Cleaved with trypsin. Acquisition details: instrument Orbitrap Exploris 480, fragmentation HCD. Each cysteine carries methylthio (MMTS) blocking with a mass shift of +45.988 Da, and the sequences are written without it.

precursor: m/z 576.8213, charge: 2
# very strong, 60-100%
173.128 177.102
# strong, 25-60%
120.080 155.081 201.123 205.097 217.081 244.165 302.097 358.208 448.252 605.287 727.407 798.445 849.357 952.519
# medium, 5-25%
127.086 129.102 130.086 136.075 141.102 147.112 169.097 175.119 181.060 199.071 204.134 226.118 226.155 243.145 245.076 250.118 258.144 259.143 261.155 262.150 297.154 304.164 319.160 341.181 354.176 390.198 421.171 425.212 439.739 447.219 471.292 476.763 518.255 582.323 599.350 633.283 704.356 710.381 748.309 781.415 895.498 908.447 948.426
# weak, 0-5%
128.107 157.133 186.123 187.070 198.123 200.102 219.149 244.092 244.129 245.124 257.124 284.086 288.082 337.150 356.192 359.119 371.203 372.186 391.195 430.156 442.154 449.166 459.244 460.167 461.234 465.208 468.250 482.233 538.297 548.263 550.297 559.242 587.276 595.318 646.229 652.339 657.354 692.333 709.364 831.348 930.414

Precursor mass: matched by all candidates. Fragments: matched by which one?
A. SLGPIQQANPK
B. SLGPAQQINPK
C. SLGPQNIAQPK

Final answer: B, SLGPAQQINPK. Matched b and y ions per candidate: 10 for A, 13 for B and 11 for C.

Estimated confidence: 99%
Identified fragments:
* 129.102 = y1-H2O
* 130.086 = y1-NH3
* 147.112 = y1
* 173.128 = a2
* 201.123 = b2
* 226.118 = GPA internal
* 226.155 = y2-H2O
* 244.165 = y2
* 258.144 = b3
* 297.154 = PAQ internal
* 341.181 = y3-NH3
* 354.176 = GPAQ internal
* 356.192 = QIN internal
* 358.208 = y3
* 425.212 = PAQQ internal
* 439.739 = y8-NH3++
* 448.252 = y8++
* 468.250 = y9-NH3++
* 471.292 = y4
* 476.763 = y9++
* 538.297 = PAQQI internal
* 582.323 = y5-NH3
* 599.350 = y5
* 652.339 = PAQQIN internal
* 710.381 = y6-NH3
* 727.407 = y6
* 781.415 = y7-NH3
* 798.445 = y7
* 895.498 = y8
* 952.519 = y9